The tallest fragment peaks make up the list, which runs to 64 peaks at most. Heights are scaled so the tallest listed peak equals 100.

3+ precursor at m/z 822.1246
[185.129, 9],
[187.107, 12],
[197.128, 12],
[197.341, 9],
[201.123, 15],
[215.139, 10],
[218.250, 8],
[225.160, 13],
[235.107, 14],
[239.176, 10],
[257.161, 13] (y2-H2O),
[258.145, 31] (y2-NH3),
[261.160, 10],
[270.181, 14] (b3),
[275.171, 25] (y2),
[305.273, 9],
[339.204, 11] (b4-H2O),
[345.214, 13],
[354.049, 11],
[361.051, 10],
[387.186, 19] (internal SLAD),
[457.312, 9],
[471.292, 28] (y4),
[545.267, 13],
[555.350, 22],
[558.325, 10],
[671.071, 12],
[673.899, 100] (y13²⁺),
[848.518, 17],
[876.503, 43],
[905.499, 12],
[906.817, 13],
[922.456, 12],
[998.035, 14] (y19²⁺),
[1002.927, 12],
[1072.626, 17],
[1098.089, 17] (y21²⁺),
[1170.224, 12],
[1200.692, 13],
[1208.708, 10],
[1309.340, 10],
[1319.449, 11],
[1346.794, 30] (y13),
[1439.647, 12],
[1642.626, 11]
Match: GLVSLADIFSDPRIPALGGNPVQK
Confidence: 60%
Close rivals: none
Precursor neutral mass: 2463.352 Da

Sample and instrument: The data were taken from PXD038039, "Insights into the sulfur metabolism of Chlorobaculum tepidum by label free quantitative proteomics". The material is from Chlorobaculum tepidum TLS. Sample details: material: whole cell lysate; time: 40 hours post incubation. Cleaved with trypsin. Fragmentation mode: HCD.